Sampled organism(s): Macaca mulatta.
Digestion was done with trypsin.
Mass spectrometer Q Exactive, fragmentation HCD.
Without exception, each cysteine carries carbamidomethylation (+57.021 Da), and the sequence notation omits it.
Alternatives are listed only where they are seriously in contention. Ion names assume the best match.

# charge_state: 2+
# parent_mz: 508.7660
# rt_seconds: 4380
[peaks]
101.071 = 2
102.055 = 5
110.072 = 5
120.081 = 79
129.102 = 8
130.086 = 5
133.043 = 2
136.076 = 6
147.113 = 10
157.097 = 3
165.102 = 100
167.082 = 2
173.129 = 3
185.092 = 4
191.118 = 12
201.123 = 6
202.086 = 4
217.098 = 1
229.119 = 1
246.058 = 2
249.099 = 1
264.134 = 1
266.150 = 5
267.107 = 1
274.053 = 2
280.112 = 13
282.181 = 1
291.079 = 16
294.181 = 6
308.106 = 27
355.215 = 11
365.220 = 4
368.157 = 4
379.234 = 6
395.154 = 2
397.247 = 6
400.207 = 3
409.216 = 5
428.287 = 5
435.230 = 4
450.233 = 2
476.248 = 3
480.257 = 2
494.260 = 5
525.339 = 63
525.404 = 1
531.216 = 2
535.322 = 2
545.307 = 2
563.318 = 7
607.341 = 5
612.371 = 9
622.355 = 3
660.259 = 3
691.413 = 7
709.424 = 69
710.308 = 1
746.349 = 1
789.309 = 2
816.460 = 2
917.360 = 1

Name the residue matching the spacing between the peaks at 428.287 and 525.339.
Here the gap is 97.052, a match for proline (P) with its residue mass of 97.053.

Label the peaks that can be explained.
147.11: y1 +K, 428.29: y4 +PAL, 525.34: y5 +P, 612.37: y6 +S, 709.42: y7 +P, 355.22: y7^2, 435.23: y8^2 +C, 308.11: b2 +FC, 129.10: y1-H2O, 130.09: y1-NH3, 691.41: y7-H2O, 280.11: a2, 157.10: internal PS-CO, 167.08: internal PS-H2O, 185.09: internal PS, 266.15: internal PPA, 282.18: internal PAL, 379.23: internal PPAL, 450.23: internal PSPPA, 563.32: internal PSPPAL, 120.08: Imm-F, 133.04: Imm-C(cam)

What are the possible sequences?
FCPSPPALK (very high, 99%)
Another precursor seems to contribute: TEHYEEQIEAFK (3+), giving 294.18: y2, 365.22: y3, 368.16: b3, 494.26: y4, 531.22: b4, 607.34: y5, 660.26: b5, 789.31: b6, 917.36: b7